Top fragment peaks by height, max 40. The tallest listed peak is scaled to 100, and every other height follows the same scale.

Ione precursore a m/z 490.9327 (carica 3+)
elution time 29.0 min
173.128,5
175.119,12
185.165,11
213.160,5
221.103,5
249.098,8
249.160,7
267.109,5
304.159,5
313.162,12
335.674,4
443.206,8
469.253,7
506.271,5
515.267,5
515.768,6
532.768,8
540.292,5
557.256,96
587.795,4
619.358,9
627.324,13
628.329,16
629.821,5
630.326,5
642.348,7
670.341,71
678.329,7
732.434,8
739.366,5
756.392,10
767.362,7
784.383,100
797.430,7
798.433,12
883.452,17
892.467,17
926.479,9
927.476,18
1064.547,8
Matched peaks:
ion	m/z
y1	175.119
y4	506.271
y5	619.358
y6	732.434
y7	892.467
y8(2+)	515.267
y11(2+)	629.821
b2	213.160
b7	739.366
a2	185.165
y8(2+) 13C	515.768
y11(2+) 13C	630.326
Suggested sequence: VLTAGHC(cam)ILSPFR [0.90]
Modified residues: carbamidomethylation on C7
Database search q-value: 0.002
Precursor neutral mass: 1469.776 Da
Peptide ends: one end was not made by the enzyme
Residues the ladder does not order: V1-L2, T3-G5, S10-F12

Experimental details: Species of origin: Mustela nigripes. Semen from wild and captive black-footed ferrets kept on different diets (wild prairie dog diet, control horsemeat diet, vitamin E supplemented diet, carcass diet) was profiled by proteomics and transcriptomics to explore links between diet, captivity and fertility. For proteomics, semen from animals of the same diet group was pooled because protein amounts were small. The sample: material: semen (pooled by diet group); method: C18 nanoLC 60 min, Orbitrap Exploris 480, data-dependent acquisition. The proteins had been digested by trypsin.